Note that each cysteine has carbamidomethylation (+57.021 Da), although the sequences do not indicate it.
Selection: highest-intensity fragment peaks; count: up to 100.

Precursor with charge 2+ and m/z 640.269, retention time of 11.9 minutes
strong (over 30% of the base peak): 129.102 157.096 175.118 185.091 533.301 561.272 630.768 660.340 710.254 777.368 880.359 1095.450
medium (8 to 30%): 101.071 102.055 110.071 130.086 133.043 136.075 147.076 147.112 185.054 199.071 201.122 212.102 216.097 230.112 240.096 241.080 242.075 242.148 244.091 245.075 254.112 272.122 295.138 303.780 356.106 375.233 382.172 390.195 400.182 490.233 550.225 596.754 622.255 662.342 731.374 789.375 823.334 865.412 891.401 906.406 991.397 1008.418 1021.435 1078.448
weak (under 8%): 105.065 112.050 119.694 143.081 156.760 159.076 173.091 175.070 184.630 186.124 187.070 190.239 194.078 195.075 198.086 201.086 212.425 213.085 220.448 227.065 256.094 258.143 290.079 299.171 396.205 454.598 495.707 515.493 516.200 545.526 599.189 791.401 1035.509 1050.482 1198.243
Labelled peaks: 147.112 y1 +K | 390.195 y3 +NE | 550.225 y4 +C | 710.254 y5 +C | 823.334 y6 +L | 880.359 y7 +G | 1008.418 y8 +Q | 1095.450 y9 +S | 596.754 y10^2+ +P | 185.091 b2 +SP | 272.122 b3 +S | 400.182 b4 +Q | 129.102 y1-H2O | 130.086 y1-NH3 | 258.143 y2-H2O | 991.397 y8-NH3 | 495.707 y8-H2O^2+ | 254.112 b3-H2O | 382.172 b4-H2O | 157.096 a2 | 299.171 internal-QGL | 101.071 imm Q | 102.055 imm E | 133.043 imm C(cam)
Shortlist: {"SPSQGLCCNEK": "99%"}
PTMs: only the fixed ones | Matched intensity: 42% | Backbone bonds with an ion: 9 of 10 | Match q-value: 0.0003 | Cleavage: one end was not made by the enzyme

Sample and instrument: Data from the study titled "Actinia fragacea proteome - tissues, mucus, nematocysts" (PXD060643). The sample material stems from Actinia fragacea. The sample: extract: SDT buffer protein extract, trypsin digest. Proteins were subjected to digestion with trypsin. Fragmentation by HCD; spectra measured on Q Exactive HF.